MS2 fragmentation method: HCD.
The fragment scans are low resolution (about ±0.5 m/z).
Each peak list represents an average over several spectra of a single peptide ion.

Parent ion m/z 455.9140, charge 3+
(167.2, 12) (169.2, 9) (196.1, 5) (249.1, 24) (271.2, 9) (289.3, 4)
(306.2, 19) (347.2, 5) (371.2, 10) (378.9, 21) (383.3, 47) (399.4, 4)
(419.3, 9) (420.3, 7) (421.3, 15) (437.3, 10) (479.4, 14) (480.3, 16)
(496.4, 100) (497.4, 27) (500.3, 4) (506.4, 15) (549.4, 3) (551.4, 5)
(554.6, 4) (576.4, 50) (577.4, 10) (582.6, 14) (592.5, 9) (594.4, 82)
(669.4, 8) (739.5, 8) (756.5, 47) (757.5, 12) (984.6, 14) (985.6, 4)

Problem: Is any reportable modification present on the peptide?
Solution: No, there is none to report.

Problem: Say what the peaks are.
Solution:
496.4,y4
756.5,y6 +YP
378.9,y6^2
984.6,y8 +DL
549.4,y9^2 +L
271.2,y2-17
576.4,y5-17
739.5,y6-17
480.3,b5-17
249.1,y4^2 or b5^2
479.4,b5-18 or y4-17
577.4,y5-17 13C
757.5,y6 13C
985.6,y8 13C

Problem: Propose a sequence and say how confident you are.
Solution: NPGLDLYPAHLR
Estimated probability: 0.99